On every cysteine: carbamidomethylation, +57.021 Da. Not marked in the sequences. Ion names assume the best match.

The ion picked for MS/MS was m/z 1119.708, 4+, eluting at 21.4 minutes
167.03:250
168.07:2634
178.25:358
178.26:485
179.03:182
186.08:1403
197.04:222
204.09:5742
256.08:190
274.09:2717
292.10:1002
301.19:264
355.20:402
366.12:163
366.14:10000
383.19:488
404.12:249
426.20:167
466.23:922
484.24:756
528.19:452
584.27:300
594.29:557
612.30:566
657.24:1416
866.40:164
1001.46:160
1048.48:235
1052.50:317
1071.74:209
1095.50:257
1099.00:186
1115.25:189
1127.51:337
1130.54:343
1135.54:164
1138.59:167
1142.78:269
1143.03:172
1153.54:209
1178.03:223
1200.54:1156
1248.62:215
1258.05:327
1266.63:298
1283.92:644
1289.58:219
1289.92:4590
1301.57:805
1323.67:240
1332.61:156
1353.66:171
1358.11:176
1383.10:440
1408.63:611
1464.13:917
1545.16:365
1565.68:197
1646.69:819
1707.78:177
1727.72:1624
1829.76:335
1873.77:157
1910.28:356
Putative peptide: no confident match
Measured neutral mass: 4474.803 Da

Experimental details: The sample was sourced from Homo sapiens. Conditions of this sample: material: blood plasma IgG; clinical group: healthy control. Protein cleavage by trypsin. Setup: Orbitrap Fusion Lumos, HCD.